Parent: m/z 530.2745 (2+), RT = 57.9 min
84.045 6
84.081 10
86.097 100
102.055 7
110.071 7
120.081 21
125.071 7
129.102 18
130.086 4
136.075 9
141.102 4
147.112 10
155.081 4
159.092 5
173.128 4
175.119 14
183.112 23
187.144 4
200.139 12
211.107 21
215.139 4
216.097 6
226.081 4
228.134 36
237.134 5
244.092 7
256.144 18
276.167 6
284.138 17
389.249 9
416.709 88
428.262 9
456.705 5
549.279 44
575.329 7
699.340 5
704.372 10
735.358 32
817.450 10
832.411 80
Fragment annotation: 86.097 is Imm-L/I | 159.092 is Imm-W | 175.119 is y1 | 187.144 is internal IT-CO | 200.139 is a2 | 211.107 is b2-NH3 | 215.139 is internal IT | 228.134 is b2 | 256.144 is internal PW-CO | 276.167 is y2 | 284.138 is internal PW | 389.249 is y3 | 416.709 is y6^2+ | 549.279 is y4 | 735.358 is y5 | 832.411 is y6
Top hit: LNPWC(+57.02)ITR
Confidence in the match: secure
Could also be: -
Formula: C47H74N14O12S; Calculated monoisotopic mass: 1058.5331 Da; Error: +1.2 ppm; Backbone bonds with an ion: 6 of 7; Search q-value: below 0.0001; Protein: Uncharacterized protein (100115743, A0A7M7LIW5); Species: Nasonia vitripennis; Observed mass: 1058.534 Da

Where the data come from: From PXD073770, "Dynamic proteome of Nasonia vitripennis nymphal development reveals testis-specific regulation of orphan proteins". Derived from Nasonia vitripennis. Digestion protease: trypsin. Which instrument? Q Exactive HF.